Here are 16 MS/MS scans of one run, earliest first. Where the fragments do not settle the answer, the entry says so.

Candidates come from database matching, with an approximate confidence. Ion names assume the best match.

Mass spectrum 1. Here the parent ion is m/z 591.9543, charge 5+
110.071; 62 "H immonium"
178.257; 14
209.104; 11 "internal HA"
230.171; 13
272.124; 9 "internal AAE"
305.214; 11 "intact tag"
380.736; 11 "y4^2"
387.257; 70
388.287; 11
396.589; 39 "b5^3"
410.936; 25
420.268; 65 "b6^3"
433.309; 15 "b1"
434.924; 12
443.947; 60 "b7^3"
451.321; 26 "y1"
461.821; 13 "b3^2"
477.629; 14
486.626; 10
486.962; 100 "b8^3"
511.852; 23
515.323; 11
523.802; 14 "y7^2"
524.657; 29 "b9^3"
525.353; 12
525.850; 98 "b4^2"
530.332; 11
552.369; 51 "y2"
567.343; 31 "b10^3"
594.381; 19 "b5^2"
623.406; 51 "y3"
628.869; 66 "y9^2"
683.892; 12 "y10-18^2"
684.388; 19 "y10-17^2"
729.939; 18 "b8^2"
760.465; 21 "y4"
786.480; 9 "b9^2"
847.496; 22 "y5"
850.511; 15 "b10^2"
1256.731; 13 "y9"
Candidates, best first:
1) (+304.21)-KK(+304.21)GQHAAEIQPLAQSHATK(+304.21) (prob. 0.80)
2) K(+304.21)K(+304.21)GQHAAEIQPLAQSHATK(+304.21) (prob. 0.20)
These differ only in where the modification sits.
From protein: Myoglobin (Mb, P04247) | Observed mass: 2954.735 Da

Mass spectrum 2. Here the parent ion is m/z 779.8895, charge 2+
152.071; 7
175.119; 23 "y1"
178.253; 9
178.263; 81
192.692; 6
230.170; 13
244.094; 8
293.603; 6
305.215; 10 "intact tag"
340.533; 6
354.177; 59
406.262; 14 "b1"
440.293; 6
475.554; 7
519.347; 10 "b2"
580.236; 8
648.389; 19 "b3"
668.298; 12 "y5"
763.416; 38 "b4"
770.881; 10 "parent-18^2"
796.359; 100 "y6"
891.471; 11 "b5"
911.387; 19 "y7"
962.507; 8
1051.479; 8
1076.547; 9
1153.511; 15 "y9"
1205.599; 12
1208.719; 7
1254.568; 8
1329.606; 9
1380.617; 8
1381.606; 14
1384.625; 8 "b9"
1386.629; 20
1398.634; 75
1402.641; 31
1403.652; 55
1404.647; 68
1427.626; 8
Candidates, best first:
1) (+304.21)-TLEDQMNE(-18.01)HR (prob. 0.85)
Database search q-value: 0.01 | From protein: Myosin-7 (Myh7, Q91Z83) | Observed mass: 1557.764 Da

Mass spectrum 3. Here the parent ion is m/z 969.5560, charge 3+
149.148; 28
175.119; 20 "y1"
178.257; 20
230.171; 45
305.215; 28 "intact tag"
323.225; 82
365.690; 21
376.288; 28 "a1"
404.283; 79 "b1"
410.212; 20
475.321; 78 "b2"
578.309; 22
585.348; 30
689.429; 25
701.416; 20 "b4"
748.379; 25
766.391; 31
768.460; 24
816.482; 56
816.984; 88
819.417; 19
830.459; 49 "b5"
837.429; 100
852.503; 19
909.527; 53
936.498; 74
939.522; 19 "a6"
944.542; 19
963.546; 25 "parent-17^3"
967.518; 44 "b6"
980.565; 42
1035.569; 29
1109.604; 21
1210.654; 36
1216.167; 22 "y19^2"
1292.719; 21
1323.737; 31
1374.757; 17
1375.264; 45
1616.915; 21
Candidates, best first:
1) (+304.21)-VAPEEHPTLLTEAPLNPK(+304.21)ANR via the M+1 peak (prob. 0.90)
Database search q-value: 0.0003 | Observed mass: 2905.646 Da (M+1 peak)

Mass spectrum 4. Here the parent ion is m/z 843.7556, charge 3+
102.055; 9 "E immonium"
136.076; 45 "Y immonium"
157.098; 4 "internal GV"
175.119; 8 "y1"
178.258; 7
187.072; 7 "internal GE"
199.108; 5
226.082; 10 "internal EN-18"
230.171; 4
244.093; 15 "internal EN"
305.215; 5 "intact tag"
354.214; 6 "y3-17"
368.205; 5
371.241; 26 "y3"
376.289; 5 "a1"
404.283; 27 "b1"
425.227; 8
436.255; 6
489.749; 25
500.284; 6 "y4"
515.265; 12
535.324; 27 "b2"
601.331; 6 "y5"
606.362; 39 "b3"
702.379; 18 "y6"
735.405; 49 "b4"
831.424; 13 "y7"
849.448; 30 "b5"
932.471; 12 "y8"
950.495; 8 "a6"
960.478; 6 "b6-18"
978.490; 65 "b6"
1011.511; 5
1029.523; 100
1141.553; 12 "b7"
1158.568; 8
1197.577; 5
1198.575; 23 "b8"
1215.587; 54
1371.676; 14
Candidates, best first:
1) (+304.21)-VMAENEYGVGEP(+15.99)TETTEPVR via the M+1 peak (prob. 0.90)
From protein: Titin (Ttn, A2ASS6) | Observed mass: 2528.245 Da (M+1 peak)

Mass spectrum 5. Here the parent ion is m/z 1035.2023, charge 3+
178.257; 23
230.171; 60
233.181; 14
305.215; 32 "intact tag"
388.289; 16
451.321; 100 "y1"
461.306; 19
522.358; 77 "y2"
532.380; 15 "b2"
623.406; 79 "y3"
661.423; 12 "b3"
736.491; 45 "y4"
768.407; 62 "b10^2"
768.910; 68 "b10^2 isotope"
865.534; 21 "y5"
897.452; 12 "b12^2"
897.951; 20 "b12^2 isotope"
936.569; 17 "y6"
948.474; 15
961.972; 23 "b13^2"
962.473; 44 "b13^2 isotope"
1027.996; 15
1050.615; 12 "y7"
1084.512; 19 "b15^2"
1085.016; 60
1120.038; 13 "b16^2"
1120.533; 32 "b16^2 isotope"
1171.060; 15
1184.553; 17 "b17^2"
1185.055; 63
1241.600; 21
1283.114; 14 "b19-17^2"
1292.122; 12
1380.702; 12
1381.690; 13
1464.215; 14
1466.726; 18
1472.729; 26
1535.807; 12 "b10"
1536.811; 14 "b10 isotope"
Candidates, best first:
1) VK(+304.21)EMTERLEDEEEMNAELTAK(+304.21) (prob. 0.99)
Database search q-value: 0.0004 | Observed mass: 3102.585 Da

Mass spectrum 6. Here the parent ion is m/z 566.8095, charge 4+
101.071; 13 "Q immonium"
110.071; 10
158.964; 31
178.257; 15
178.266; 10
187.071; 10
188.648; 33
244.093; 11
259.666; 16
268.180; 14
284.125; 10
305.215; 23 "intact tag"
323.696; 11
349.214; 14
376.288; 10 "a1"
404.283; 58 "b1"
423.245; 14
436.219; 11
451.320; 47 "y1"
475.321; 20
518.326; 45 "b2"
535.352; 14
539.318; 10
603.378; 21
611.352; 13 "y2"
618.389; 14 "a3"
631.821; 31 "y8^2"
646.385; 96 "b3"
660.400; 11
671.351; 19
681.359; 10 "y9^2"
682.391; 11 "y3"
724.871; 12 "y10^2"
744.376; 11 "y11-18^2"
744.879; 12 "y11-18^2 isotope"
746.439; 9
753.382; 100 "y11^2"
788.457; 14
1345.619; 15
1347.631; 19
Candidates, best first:
1) (+304.21)-VNQIGSVTESLQAC(+57.02)K(+304.21) with a sodium ion in place of a proton (+21.982 Da); the site is not settled (prob. 0.45)
2) (+304.21)-VNQIGSVTESIQAC(+57.02)K(+304.21) plus a sodium ion in place of a proton (+21.982 Da), site not determined (prob. 0.45)
These differ only by I and L, which have the same mass.
Observed mass: 2263.209 Da

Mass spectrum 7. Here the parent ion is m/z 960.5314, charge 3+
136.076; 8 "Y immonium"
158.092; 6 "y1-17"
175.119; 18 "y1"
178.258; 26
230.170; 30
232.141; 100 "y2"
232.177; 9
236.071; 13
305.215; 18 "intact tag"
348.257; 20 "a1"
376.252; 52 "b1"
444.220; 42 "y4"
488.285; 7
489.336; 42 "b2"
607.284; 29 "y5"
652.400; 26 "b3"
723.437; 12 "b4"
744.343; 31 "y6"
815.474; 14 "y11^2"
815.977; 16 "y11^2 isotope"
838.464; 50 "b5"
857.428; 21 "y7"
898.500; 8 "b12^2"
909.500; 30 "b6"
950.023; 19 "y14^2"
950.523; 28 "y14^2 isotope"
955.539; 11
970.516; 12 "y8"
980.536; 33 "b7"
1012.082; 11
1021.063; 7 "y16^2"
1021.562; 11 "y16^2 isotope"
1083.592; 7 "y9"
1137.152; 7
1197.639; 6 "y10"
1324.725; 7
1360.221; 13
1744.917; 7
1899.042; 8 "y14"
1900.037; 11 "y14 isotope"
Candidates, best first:
1) (+304.21)-ALYADAAPGDK(+304.21)NLLLHYPDGR via the M+1 peak (prob. 0.99)
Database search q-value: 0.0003 | From protein: Isoform 2 of Sarcalumenin (Srl, Q7TQ48-1) | Observed mass: 2878.572 Da (M+1 peak)

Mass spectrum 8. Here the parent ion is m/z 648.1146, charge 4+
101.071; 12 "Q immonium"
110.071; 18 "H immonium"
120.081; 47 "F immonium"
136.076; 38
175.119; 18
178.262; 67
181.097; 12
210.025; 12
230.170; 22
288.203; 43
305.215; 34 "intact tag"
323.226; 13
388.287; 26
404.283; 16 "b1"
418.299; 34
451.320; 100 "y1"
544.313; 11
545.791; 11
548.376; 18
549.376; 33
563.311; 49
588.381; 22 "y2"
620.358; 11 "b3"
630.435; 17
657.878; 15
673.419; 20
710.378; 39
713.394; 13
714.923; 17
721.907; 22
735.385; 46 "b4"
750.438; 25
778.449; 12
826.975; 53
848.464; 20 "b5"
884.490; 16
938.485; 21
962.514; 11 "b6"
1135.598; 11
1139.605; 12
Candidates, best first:
1) (+304.21)-VSEDLNQAFK(+304.21)EMHK(+304.21) via the M+1 peak (prob. 0.99)
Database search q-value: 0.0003 | From protein: Cullin-5 (Cul5, Q9D5V5) | Observed mass: 2588.429 Da (M+1 peak)

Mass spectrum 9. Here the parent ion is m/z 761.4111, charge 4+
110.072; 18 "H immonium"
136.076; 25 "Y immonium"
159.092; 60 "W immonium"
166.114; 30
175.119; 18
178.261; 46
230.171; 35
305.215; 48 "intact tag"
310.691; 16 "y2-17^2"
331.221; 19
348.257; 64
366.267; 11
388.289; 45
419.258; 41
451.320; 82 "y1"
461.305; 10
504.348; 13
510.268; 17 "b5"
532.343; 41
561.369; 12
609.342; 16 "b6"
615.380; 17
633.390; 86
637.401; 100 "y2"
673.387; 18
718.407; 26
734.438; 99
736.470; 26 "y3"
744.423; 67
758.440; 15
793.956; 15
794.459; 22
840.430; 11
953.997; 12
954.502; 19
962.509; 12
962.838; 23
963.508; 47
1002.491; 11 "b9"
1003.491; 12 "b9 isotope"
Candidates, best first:
1) TTGLHVTEYEDNLK(+304.21)QSWVWK(+304.21) (prob. 0.90)
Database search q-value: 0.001 | From protein: Electron transfer flavoprotein-ubiquinone oxidoreductase, mitochondrial (Etfdh, Q921G7) | Observed mass: 3041.615 Da

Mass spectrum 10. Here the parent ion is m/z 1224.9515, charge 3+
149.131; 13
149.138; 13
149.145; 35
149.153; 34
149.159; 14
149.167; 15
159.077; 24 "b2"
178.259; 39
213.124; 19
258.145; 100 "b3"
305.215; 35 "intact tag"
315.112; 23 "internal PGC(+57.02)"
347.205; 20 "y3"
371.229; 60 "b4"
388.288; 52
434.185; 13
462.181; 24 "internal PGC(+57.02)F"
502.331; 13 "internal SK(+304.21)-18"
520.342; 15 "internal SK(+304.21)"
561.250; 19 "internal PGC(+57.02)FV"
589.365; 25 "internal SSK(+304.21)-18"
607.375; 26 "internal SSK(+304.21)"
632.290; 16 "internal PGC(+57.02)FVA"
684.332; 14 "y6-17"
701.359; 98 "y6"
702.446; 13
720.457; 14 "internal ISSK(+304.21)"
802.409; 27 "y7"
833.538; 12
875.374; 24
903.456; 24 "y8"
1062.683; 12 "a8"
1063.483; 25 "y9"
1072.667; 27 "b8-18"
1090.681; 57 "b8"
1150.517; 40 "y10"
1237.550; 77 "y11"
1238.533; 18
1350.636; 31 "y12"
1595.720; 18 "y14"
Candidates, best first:
1) SAVLISSK(+304.21)PGC(+57.02)FVAGADINMLSSC(+57.02)TTPQEATR (prob. 0.90)
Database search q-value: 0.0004 | From protein: Trifunctional enzyme subunit alpha, mitochondrial (Hadha, Q8BMS1) | Observed mass: 3671.833 Da

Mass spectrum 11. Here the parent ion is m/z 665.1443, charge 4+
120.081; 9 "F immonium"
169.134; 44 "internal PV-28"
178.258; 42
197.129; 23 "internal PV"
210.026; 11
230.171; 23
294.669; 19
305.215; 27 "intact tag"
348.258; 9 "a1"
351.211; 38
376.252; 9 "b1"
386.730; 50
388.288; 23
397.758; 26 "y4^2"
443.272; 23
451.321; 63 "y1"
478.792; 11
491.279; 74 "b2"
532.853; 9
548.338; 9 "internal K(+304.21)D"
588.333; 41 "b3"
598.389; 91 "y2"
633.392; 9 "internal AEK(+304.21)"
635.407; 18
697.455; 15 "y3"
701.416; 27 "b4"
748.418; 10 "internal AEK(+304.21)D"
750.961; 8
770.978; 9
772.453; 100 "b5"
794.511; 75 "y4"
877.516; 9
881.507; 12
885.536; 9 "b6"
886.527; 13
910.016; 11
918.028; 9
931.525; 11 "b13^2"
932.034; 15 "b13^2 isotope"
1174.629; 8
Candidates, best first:
1) (+304.21)-ADPLALAAEK(+304.21)DGTPVFK(+304.21) via the M+2 peak (prob. 0.99)
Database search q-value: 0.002 | From protein: Mitochondrial 10-formyltetrahydrofolate dehydrogenase (Aldh1l2, Q8K009) | Observed mass: 2656.548 Da (M+2 peak)

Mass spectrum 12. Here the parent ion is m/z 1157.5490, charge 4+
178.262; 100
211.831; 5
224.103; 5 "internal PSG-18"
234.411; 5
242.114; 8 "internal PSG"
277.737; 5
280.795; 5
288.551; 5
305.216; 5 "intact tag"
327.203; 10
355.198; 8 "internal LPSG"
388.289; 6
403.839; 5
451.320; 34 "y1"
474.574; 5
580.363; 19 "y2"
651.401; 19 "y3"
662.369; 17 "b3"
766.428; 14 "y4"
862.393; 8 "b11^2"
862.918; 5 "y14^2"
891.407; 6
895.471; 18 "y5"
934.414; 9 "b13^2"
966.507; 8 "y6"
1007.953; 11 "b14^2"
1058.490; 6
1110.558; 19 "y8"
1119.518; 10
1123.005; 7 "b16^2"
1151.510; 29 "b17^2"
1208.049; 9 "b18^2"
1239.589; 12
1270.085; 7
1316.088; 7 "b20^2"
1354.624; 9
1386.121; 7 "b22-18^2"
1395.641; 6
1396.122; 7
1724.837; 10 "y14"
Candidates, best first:
1) (+304.21)-LEDQM(+15.99)QEDREEGSFTEGLSEASLPSGLMEGSAEDAEK(+304.21) via the M+1 peak (prob. 0.99)
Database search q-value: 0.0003 | From protein: Caveolae-associated protein 2 (Cavin2, Q63918) | Observed mass: 4626.167 Da (M+1 peak)

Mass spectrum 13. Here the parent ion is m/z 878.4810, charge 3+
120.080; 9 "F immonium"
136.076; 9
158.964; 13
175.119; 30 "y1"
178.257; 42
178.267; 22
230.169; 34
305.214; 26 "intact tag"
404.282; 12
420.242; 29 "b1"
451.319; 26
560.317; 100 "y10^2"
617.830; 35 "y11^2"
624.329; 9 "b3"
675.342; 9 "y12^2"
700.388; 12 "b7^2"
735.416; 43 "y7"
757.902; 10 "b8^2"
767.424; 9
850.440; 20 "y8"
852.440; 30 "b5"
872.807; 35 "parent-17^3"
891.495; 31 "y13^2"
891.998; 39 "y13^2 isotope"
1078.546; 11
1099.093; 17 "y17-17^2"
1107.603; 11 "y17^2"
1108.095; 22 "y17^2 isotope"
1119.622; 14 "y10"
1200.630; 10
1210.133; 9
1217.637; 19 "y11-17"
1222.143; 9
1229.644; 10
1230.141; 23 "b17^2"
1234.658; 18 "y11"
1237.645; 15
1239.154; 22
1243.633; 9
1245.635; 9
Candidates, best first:
1) (+304.21)-DGFIDK(+304.21)N(+0.98)DLRDTFAALGR (prob. 0.99)
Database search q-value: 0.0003 | From protein: Myosin regulatory light chain 2, ventricular/cardiac muscle isoform (Myl2, P51667) | Observed mass: 2632.421 Da

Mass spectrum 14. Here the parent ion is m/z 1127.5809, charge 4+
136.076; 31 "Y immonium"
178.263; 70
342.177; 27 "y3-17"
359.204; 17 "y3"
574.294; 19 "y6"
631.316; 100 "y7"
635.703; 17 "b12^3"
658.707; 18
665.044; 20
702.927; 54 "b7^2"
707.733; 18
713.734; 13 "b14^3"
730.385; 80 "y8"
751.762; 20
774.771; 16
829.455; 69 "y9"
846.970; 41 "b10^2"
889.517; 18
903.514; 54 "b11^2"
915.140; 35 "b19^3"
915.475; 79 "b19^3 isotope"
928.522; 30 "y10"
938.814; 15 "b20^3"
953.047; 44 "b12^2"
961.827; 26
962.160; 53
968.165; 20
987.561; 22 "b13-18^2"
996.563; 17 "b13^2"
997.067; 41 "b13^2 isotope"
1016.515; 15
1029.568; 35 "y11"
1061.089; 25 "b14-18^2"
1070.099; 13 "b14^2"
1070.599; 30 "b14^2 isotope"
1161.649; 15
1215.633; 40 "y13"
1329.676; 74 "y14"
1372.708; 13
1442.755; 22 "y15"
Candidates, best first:
1) (+304.21)-RLGK(+304.21)PEDC(+57.02)AGIVSFLC(+57.02)SEDASYINGETVVVGGGTPSR via the M+1 peak (prob. 0.98)
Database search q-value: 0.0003 | From protein: Dehydrogenase/reductase SDR family member 4 (Dhrs4, Q99LB2) | Observed mass: 4506.294 Da (M+1 peak)

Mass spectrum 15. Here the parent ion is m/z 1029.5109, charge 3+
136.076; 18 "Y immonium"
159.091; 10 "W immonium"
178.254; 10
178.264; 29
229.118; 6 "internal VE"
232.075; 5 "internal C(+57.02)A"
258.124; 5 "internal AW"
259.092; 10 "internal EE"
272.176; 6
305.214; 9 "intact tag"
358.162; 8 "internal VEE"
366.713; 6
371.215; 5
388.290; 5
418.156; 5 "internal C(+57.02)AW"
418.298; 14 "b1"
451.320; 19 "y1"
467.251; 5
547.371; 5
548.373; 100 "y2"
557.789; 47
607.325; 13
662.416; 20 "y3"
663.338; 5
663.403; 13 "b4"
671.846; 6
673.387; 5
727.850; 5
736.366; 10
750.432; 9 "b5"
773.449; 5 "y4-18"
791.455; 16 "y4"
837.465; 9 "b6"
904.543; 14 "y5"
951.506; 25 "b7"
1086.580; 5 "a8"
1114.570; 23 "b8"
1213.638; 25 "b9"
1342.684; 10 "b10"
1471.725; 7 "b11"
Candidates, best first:
1) (+304.21)-LSGTSSNYVEEMYC(+57.02)AWLENPK(+304.21) (prob. 0.99)
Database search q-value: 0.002 | From protein: 2-oxoglutarate dehydrogenase complex component E1 (Ogdh, Q60597) | Observed mass: 3085.511 Da

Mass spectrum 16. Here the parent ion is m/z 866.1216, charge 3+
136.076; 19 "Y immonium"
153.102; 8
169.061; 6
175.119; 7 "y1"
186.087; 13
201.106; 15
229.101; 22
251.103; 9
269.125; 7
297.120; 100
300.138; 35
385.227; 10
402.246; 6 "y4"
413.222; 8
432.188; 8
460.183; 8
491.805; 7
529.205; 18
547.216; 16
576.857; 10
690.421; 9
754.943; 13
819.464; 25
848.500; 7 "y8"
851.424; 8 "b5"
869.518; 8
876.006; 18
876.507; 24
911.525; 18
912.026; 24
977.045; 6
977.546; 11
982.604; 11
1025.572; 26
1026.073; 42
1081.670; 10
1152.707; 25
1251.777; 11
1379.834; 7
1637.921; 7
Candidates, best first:
1) (+304.21)-Q(-17.03)GQYSPMAIEEQVAVIYAGVR (prob. 0.15)
2) (+304.21)-QGQ(-17.03)YSPMAIEEQVAVIYAGVR (prob. 0.15)
3) (+304.21)-QGQYSPMAIEEQ(-17.03)VAVIYAGVR (prob. 0.05)
These differ only in where the modification sits.
Observed mass: 2595.343 Da

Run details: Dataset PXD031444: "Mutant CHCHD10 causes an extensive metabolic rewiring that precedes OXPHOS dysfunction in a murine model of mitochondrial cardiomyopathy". Taxon: Mus musculus. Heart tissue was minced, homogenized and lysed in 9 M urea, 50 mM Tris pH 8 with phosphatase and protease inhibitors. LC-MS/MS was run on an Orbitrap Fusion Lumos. Experimental condition: material: heart. The proteins underwent trypsin digestion. The peptide ions were fragmented by HCD; the mass spectrometer was Orbitrap Fusion Lumos.